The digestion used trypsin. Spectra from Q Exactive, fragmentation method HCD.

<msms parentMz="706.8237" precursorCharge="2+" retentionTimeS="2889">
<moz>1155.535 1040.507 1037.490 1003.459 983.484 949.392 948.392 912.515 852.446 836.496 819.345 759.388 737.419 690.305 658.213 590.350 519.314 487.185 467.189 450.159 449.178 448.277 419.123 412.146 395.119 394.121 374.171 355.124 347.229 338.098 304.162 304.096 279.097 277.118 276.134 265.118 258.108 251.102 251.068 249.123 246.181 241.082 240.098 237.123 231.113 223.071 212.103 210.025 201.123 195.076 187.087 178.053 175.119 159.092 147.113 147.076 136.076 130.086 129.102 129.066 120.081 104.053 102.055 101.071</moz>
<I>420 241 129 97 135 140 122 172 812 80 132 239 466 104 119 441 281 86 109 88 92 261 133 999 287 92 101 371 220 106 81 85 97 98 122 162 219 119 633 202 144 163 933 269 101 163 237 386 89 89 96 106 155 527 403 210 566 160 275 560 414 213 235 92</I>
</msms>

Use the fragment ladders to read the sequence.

For the precursor at m/z 706.8237 in charge state 2+, the neutral mass is 1411.633 Da.

y ladder, read from the C-terminal end, beginning with water plus a proton (19.018):
y1 147.113: +128.095 = K
y2 246.181: +99.068 = V
y3 347.229: +101.048 = T
y4 448.277: +101.048 = T
y5 519.314: +71.037 = A
y6 590.350: +71.036 = A
y7 737.419: +147.069 = F
y8 852.446: +115.027 = D
y9 983.484: +131.038 = M
y10 1040.507: +57.023 = G
y11 1155.535: +115.028 = D
What is left from the last y ion to MH+: 257.11 = perhaps A + W, or E + Q (order unknown)

What the steps support is <gap 257.11>DGMDFAATTVK; they leave the rest open.

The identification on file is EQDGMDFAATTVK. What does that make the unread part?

Gap 257.11 -> EQ (257.101)
Peptide mass: 1411.629 Da (calculated).

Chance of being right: 99%
Ions assigned:
ion	m/z
immonium Q	101.071
a_1	102.055
immonium M	104.053
immonium F	120.081
y_1-H2O	129.102
y_1-NH3	130.086
y_1	147.113
internal TV	201.123
b_2-H2O	240.098
b_2-NH3	241.082
y_2	246.181
b_2	258.108
internal DGM	304.096
y_3	347.229
b_3-H2O	355.124
b_4-H2O	412.146
internal DGMD	419.123
y_4	448.277
y_5	519.314
y_6	590.350
b_6-H2O	658.213
y_7	737.419
y_8	852.446
y_9	983.484
y_10	1040.507
y_11	1155.535